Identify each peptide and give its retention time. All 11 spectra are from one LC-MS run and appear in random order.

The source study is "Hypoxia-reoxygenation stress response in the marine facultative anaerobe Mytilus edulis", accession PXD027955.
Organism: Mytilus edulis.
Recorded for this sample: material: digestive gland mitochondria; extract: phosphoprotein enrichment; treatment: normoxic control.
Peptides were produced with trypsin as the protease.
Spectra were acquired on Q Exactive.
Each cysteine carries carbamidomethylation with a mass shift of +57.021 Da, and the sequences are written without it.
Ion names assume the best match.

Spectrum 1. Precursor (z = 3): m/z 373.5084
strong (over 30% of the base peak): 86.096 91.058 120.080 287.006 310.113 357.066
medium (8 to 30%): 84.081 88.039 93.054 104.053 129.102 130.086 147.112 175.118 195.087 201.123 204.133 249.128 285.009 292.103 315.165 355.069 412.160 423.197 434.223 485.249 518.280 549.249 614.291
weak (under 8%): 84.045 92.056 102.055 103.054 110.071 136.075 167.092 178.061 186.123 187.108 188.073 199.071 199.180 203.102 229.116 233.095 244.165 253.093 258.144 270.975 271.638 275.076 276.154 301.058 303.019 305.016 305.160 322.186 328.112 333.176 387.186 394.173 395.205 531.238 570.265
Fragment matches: 147.112 [y1 +K] | 204.133 [y2 +G] | 333.176 [y3 +E] | 167.092 [y3(2+)] | 434.223 [y4 +T] | 549.249 [y5 +D] | 195.087 [b2 +GH] | 310.113 [b3 +D] | 423.197 [b4 +L] | 570.265 [b5 +F] | 129.102 [y1-H2O] | 130.086 [y1-NH3] | 186.123 [y2-H2O] | 187.108 [y2-NH3] | 315.165 [y3-H2O] | 531.238 [y5-H2O] | 292.103 [b3-H2O] | 395.205 [a4] | 201.123 [internal DL-CO] | 229.116 [internal DL] | 253.093 [internal HD] | 84.045 [immonium E-H2O] | 84.081 [immonium K-NH3] | 86.096 [immonium L/I] | 88.039 [immonium D] | 102.055 [immonium E] | 110.071 [immonium H] | 120.080 [immonium F]
Peptide call: GHDLFDTEGK - high, 99%
Recorded at 48.8 min

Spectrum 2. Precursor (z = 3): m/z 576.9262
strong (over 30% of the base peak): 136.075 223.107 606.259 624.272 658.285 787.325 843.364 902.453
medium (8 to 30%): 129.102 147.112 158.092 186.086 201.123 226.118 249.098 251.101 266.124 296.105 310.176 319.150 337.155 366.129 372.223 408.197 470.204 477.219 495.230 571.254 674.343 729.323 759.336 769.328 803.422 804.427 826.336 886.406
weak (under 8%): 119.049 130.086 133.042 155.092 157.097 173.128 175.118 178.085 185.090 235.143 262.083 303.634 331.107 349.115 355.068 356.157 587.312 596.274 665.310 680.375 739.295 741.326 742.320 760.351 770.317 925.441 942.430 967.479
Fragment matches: 147.112 [y1 +K] | 310.176 [y2 +Y] | 470.204 [y3 +C] | 571.254 [y4 +T] | 658.285 [y5 +S] | 729.323 [y6 +A] | 843.364 [y7 +N] | 942.430 [y8 +V] | 266.124 [b2 +HQ] | 408.197 [b4 +AA] | 495.230 [b5 +S] | 624.272 [b6 +E] | 886.406 [b8 +YV] | 129.102 [y1-H2O] | 130.086 [y1-NH3] | 356.157 [y6-H2O(2+)] | 826.336 [y7-NH3] | 249.098 [b2-NH3] | 319.150 [b3-H2O] | 477.219 [b5-H2O] | 606.259 [b6-H2O] | 303.634 [b6-H2O(2+)] | 769.328 [b7-H2O] | 770.317 [b7-NH3] | 596.274 [a6] | 158.092 [internal NA-CO] | 186.086 [internal NA] | 262.083 [internal TC] | 331.107 [internal STC-H2O] | 349.115 [internal STC] | 133.042 [immonium C(cam)] | 136.075 [immonium Y]
Peptide call: HQAASEYVNASTCYK - high, 99%
Recorded at 40.2 min

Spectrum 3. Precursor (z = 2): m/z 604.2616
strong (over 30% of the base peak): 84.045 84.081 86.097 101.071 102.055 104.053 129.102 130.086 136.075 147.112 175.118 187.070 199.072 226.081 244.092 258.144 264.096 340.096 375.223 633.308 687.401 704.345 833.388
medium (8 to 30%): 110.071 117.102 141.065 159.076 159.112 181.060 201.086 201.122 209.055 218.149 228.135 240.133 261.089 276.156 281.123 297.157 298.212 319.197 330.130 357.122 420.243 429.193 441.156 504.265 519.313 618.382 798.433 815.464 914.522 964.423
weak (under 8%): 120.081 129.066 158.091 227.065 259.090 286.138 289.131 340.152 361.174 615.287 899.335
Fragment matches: 147.112 [y1 +K] | 276.156 [y2 +E] | 375.223 [y3 +V] | 504.265 [y4 +E] | 633.308 [y5 +E] | 704.345 [y6 +A] | 833.388 [y7 +E] | 964.423 [y8 +M] | 244.092 [b2 +EN] | 129.102 [y1-H2O] | 130.086 [y1-NH3] | 258.144 [y2-H2O] | 226.081 [b2-H2O] | 227.065 [b2-NH3] | 357.122 [b3-H2O] | 102.055 [a1] | 330.130 [internal EAE] | 84.045 [immonium E-H2O] | 84.081 [immonium K-NH3] | 104.053 [immonium M]
Peptide call: ENMEAEEVEK - high, 99%
Recorded at 35.3 min

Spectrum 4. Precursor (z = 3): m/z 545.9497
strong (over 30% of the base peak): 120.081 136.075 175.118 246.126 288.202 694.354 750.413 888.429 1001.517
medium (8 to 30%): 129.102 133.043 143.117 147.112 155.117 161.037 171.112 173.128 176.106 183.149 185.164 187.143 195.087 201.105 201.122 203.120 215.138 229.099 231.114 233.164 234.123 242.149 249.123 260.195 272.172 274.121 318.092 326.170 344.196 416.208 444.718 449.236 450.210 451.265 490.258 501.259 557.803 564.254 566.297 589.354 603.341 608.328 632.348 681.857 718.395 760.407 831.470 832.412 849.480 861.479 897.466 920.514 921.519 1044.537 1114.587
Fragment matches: 175.118 [y1 +R] | 288.202 [y2 +I] | 451.265 [y3 +Y] | 566.297 [y4 +D] | 694.354 [y5 +Q] | 416.208 [y6(2+) +H] | 888.429 [y7 +G] | 444.718 [y7(2+)] | 1001.517 [y8 +L] | 501.259 [y8(2+)] | 1114.587 [y9 +L] | 557.803 [y9(2+)] | 608.328 [y10(2+) +T] | 681.857 [y11(2+) +F] | 274.121 [b2 +CL] | 133.043 [a1] | 246.126 [a2] | 143.117 [internal LG-CO] | 171.112 [internal LG] | 187.143 [internal TL-CO] | 195.087 [internal GH] | 215.138 [internal TL] | 231.114 [internal FT-H2O] | 249.123 [internal FT] | 120.081 [immonium F] | 136.075 [immonium Y]
Peptide call: CLFTLLGHQDYIR - high, 99%
Recorded at 100.8 min

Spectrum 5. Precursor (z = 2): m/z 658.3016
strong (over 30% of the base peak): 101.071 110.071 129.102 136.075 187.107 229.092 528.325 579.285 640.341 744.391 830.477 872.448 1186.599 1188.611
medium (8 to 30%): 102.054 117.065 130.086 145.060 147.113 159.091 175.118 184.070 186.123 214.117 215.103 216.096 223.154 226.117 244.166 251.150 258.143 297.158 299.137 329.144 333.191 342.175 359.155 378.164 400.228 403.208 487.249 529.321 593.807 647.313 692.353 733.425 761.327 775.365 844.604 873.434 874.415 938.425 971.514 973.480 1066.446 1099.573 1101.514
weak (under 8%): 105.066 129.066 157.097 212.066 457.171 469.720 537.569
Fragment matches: 147.113 [y1 +K] | 244.166 [y2 +P] | 647.313 [y5 +DCK] | 775.365 [y6 +Q] | 938.425 [y7 +Y] | 469.720 [y7(2+)] | 1101.514 [y8 +Y] | 215.103 [b2 +DV] | 378.164 [b3 +Y] | 129.102 [y1-H2O] | 130.086 [y1-NH3] | 187.107 [a2] | 101.071 [immonium Q] | 136.075 [immonium Y]
Peptide call: DVYYQDCKPK - high, 99%
Recorded at 34.2 min

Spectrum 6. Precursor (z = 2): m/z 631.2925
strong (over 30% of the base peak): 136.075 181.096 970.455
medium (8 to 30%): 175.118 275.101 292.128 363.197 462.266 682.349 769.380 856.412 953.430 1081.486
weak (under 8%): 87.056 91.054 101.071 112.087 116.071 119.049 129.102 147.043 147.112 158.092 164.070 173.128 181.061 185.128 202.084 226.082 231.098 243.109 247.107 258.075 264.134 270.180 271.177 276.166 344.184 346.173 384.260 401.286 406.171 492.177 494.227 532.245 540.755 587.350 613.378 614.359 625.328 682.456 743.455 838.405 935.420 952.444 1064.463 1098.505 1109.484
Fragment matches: 175.118 [y1 +R] | 276.166 [y2 +T] | 363.197 [y3 +S] | 462.266 [y4 +V] | 625.328 [y5 +Y] | 682.349 [y6 +G] | 769.380 [y7 +S] | 856.412 [y8 +S] | 970.455 [y9 +N] | 1098.505 [y10 +Q] | 292.128 [b2 +YQ] | 406.171 [b3 +N] | 158.092 [y1-NH3] | 346.173 [y3-NH3] | 838.405 [y8-H2O] | 952.444 [y9-H2O] | 953.430 [y9-NH3] | 1081.486 [y10-NH3] | 540.755 [y10-H2O(2+)] | 275.101 [b2-NH3] | 264.134 [a2] | 243.109 [internal QN] | 87.056 [immonium N] | 101.071 [immonium Q] | 112.087 [immonium R-NH3] | 136.075 [immonium Y]
Peptide call: YQNSSGYVSTR - high, 99%
Recorded at 27.7 min

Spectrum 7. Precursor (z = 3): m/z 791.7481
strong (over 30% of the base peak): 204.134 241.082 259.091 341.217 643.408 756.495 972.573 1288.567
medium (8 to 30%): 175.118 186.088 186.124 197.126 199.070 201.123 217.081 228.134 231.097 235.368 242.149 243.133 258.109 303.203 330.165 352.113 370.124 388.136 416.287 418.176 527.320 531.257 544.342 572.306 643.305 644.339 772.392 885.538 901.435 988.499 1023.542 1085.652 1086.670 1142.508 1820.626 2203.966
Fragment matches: 204.134 [y2 +GK] | 303.203 [y3 +V] | 416.287 [y4 +L] | 544.342 [y5 +Q] | 643.408 [y6 +V] | 756.495 [y7 +I] | 885.538 [y8 +E] | 972.573 [y9 +S] | 1085.652 [y10 +L] | 418.176 [b3 +CKE] | 531.257 [b4 +I] | 644.339 [b5 +L] | 772.392 [b6 +Q] | 901.435 [b7 +E] | 1288.567 [b10 +EEE] | 186.124 [y2-H2O] | 527.320 [y5-NH3] | 1142.508 [b9-NH3] | 199.070 [internal SE-H2O] | 201.123 [internal LS] | 217.081 [internal SE] | 228.134 [internal VQ] | 231.097 [internal EE-CO] | 241.082 [internal EE-H2O] | 242.149 [internal LQ] | 243.133 [internal EI] | 258.109 [internal QE] | 259.091 [internal EE] | 330.165 [internal ELS] | 341.217 [internal IVQ] | 370.124 [internal EEE-H2O] | 388.136 [internal EEE]
Peptide call: CKEILQEEEELSEIVQLVGK - high, 99%
Recorded at 140.1 min

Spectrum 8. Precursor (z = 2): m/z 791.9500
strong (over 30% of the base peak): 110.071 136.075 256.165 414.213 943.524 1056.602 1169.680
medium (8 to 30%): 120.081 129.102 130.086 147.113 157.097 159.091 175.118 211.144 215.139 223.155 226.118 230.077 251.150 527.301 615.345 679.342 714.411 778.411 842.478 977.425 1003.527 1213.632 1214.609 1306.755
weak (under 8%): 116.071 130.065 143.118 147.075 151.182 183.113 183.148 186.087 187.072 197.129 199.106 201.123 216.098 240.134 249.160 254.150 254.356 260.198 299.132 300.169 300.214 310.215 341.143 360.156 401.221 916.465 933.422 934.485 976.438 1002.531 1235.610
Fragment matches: 175.118 [y1 +R] | 615.345 [y5] | 714.411 [y6 +V] | 842.478 [y7 +Q] | 943.524 [y8 +T] | 1056.602 [y9 +L] | 1169.680 [y10 +I] | 1306.755 [y11 +H] | 414.213 [b3 +YLH] | 527.301 [b4 +I] | 249.160 [a2] | 197.129 [internal VP] | 199.106 [internal PT] | 215.139 [internal LT] | 223.155 [internal LH-CO] | 251.150 [internal LH] | 110.071 [immonium H] | 136.075 [immonium Y]
Peptide call: YLHILTQVPTELR - high, 99%
Recorded at 86.5 min

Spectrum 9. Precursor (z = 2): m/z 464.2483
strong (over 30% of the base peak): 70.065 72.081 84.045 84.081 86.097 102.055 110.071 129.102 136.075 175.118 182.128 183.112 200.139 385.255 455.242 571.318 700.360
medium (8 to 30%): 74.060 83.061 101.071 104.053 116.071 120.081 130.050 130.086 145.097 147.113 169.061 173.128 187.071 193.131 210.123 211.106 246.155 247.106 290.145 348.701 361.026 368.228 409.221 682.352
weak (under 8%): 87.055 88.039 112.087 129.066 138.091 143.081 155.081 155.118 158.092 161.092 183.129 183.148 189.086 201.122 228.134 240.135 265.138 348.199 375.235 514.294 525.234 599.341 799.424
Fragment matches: 175.118 [y1 +R] | 385.255 [y3 +PL] | 514.294 [y4 +E] | 571.318 [y5 +G] | 700.360 [y6 +E] | 799.424 [y7 +V] | 228.134 [b2 +QV] | 158.092 [y1-NH3] | 368.228 [y3-NH3] | 682.352 [y6-H2O] | 210.123 [b2-H2O] | 211.106 [b2-NH3] | 525.234 [b5-H2O] | 101.071 [a1] | 200.139 [a2] | 455.242 [precursor-H2O(2+)] | 169.061 [internal EG-H2O] | 187.071 [internal EG] | 70.065 [immonium P] | 72.081 [immonium V] | 84.045 [immonium E-H2O] | 86.097 [immonium L/I] | 102.055 [immonium E] | 112.087 [immonium R-NH3]
Peptide call: QVEGEPLR - high, 99%
Recorded at 26.9 min

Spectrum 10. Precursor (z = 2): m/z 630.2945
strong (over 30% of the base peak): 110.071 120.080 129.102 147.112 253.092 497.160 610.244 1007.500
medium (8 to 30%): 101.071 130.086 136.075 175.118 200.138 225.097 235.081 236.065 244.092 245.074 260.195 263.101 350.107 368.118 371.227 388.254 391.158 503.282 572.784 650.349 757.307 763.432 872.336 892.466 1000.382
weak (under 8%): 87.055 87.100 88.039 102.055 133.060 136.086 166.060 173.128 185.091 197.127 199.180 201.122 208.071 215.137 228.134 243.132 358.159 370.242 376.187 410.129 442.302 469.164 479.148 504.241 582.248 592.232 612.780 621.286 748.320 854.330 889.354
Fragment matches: 147.112 [y1 +K] | 260.195 [y2 +L] | 388.254 [y3 +Q] | 503.282 [y4 +D] | 650.349 [y5 +F] | 763.432 [y6 +I] | 892.466 [y7 +E] | 1007.500 [y8 +D] | 572.784 [y9(2+) +H] | 253.092 [b2 +DH] | 368.118 [b3 +D] | 497.160 [b4 +E] | 610.244 [b5 +I] | 757.307 [b6 +F] | 872.336 [b7 +D] | 1000.382 [b8 +Q] | 129.102 [y1-H2O] | 130.086 [y1-NH3] | 370.242 [y3-H2O] | 371.227 [y3-NH3] | 235.081 [b2-H2O] | 350.107 [b3-H2O] | 479.148 [b4-H2O] | 592.232 [b5-H2O] | 854.330 [b7-H2O] | 88.039 [a1] | 225.097 [a2] | 469.164 [a4] | 582.248 [a5] | 621.286 [precursor-H2O(2+)] | 215.137 [internal EI-CO] | 243.132 [internal EI] | 244.092 [internal DQ] | 245.074 [internal DE] | 263.101 [internal FD] | 358.159 [internal DEI] | 376.187 [internal IFD] | 391.158 [internal FDQ] | 504.241 [internal IFDQ] | 101.071 [immonium Q] | 102.055 [immonium E] | 110.071 [immonium H] | 120.080 [immonium F]
Peptide call: DHDEIFDQLK - fairly high, 90%
Recorded at 82.3 min

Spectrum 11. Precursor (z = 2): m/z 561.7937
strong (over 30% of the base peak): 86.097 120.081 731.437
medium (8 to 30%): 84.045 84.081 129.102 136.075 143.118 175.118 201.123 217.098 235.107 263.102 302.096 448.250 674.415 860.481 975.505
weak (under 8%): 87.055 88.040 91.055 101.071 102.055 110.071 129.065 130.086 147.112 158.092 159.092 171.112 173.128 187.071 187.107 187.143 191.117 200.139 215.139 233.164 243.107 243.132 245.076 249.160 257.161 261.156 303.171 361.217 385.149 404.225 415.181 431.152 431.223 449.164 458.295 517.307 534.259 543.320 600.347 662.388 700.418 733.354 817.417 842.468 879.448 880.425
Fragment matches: 175.118 [y1 +R] | 361.217 [y3 +SV] | 448.250 [y4 +S] | 674.415 [y6 +LL] | 731.437 [y7 +G] | 860.481 [y8 +E] | 975.505 [y9 +D] | 263.102 [b2 +FD] | 449.164 [b4 +EG] | 158.092 [y1-NH3] | 257.161 [y2-NH3] | 431.223 [y4-NH3] | 543.320 [y5-H2O] | 842.468 [y8-H2O] | 431.152 [b4-H2O] | 235.107 [a2] | 143.118 [internal GL-CO] | 171.112 [internal GL] | 173.128 [internal LS-CO] | 187.071 [internal EG] | 187.107 [internal SV] | 201.123 [internal LS] | 245.076 [internal DE] | 302.096 [internal DEG] | 415.181 [internal DEGL] | 84.045 [immonium E-H2O] | 86.097 [immonium L/I] | 88.040 [immonium D] | 102.055 [immonium E] | 120.081 [immonium F]
Peptide call: FDEGLLSSVR - high, 99%
Recorded at 89.2 min